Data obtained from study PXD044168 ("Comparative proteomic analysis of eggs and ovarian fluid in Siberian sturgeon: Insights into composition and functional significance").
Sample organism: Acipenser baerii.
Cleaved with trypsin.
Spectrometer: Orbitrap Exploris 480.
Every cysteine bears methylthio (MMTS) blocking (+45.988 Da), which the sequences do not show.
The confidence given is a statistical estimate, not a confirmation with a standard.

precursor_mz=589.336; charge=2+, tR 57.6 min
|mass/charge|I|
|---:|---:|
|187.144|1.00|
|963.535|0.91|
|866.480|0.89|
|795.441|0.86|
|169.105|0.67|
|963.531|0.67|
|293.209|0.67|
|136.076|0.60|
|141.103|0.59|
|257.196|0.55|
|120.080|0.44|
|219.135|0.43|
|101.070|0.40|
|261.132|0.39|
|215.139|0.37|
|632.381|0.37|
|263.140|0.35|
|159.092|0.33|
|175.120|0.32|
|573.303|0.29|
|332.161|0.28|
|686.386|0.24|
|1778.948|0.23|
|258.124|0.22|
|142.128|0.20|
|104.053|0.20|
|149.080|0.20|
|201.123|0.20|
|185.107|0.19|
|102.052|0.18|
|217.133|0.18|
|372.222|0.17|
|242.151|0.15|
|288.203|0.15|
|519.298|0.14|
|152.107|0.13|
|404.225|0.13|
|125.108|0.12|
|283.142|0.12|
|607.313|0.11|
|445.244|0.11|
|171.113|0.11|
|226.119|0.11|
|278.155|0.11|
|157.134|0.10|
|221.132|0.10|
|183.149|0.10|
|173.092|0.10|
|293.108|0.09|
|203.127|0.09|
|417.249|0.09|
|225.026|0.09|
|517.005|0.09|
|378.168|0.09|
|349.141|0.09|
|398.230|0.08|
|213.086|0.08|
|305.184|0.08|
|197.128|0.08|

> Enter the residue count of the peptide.
It contains 10 residues.

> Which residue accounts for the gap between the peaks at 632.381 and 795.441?
Observed 163.060, residue mass 163.063, matched to tyrosine (Y).

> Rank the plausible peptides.
LTPAYLQLMK, 99%

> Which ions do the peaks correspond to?
101.070,imm Q
104.053,imm M
136.076,imm Y
187.144,a2
197.128,b2-H2O
215.139,b2
261.132,y2-NH3
278.155,y2
332.161,int(PAY)
398.230,y6++
445.244,int(PAYL)
519.298,y4
573.303,int(PAYLQ)
632.381,y5
686.386,int(PAYLQL)
795.441,y6
866.480,y7
963.535,y8

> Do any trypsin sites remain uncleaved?
No site was missed.

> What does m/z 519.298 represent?
m/z: 519.298 | Ion: y4 | Description: the last 4 residues (QLMK), charge 1+